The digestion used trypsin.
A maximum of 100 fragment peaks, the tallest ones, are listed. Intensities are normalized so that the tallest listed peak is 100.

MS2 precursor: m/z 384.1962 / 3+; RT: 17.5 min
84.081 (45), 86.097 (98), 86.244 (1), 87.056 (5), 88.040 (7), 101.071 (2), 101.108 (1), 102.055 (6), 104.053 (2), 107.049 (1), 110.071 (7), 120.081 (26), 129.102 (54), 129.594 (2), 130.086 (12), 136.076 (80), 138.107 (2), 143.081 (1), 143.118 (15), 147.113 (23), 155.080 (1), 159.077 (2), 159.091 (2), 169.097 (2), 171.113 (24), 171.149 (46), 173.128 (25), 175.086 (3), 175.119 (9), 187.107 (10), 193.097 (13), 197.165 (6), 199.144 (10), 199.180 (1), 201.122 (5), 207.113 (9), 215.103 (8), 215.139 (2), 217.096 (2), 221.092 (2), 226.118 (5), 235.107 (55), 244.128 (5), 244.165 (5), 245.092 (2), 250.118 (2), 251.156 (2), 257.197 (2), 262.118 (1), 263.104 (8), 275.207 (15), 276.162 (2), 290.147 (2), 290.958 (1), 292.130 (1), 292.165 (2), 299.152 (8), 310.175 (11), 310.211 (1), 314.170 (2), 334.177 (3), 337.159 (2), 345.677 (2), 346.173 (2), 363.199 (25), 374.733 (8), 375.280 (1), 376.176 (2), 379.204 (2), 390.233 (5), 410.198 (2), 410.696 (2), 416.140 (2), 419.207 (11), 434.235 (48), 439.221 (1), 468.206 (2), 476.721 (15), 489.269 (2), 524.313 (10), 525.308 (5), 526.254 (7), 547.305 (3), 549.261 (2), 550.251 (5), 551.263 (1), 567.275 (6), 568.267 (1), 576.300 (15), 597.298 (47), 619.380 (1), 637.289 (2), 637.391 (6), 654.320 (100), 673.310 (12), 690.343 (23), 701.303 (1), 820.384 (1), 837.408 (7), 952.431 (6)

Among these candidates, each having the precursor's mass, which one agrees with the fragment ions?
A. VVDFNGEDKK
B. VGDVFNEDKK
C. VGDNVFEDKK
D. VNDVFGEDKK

Answer: A

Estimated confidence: 99%
Identified fragments:
ion	m/z
imm. K-NH3	84.081
imm. N	87.056
imm. D	88.040
imm. K	101.108
imm. E	102.055
imm. F	120.081
y1-H2O	129.102
y2-NH3(2+)	129.594
y1-NH3	130.086
y2(2+)	138.107
y1	147.113
a2	171.149
y3-NH3(2+)	187.107
b2	199.144
y2-H2O	257.197
y2	275.207
b3	314.170
y6-NH3(2+)	337.159
y6(2+)	345.677
y3	390.233
y7-H2O(2+)	410.198
y7-NH3(2+)	410.696
int. NGED	416.140
y7(2+)	419.207
y8-NH3(2+)	468.206
y8(2+)	476.721
y9(2+)	526.254
y5	576.300
y6-NH3	673.310
y6	690.343
y7-NH3	820.384
y7	837.408
y8	952.431